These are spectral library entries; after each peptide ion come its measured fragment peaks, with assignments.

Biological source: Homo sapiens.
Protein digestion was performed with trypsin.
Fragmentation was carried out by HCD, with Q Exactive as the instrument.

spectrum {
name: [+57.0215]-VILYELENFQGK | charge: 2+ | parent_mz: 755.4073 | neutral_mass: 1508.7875
m/z|RA|Annotation
129.102|0.79|a1
130.065|0.02|
130.086|0.01|y1-NH3
136.075|0.08|Imm-Y
137.848|0.02|
143.118|0.07|
147.113|0.02|y1
159.091|0.05|
167.093|0.02|
169.134|0.01|
175.119|0.05|
197.128|0.02|
197.165|0.06|
199.180|0.02|
201.123|0.01|
204.134|0.07|y2
215.139|0.02|int. EL-CO
225.159|0.02|
234.124|0.03|int. NF-CO
242.186|1.00|a2
243.134|0.02|int. EL
244.165|0.02|
249.159|0.03|int. LY-CO
262.118|0.03|int. NF
270.181|0.49|b2
277.155|0.03|int. LY
293.112|0.02|int. YE
314.182|0.03|y3-H2O
315.165|0.03|y3-NH3
323.207|0.01|
332.192|0.05|y3
341.218|0.32|
383.264|0.16|b3
390.178|0.01|int. NFQ
391.158|0.03|int. ENF
406.196|0.05|int. LYE
455.260|0.04|
479.260|0.08|y4
504.245|0.02|int. LENF
519.281|0.02|int. ILYE
546.330|0.02|b4
576.276|0.02|y5-NH3
593.304|0.10|y5
615.278|0.02|
633.289|0.02|
675.373|0.02|b5
677.397|0.02|
705.321|0.01|y6-NH3
722.346|0.08|y6
762.366|0.01|
796.355|0.02|
835.428|0.10|y7
891.484|0.03|
909.426|0.03|
946.463|0.02|y8-H2O
964.474|0.10|y8
1110.513|0.02|y9-NH3
1127.535|0.21|y9
1140.559|0.02|
1222.611|0.02|y10-H2O
1223.597|0.03|y10-NH3
1239.628|0.03|
1240.619|0.29|y10
1353.708|0.02|y11
}
Assignment confidence: 85%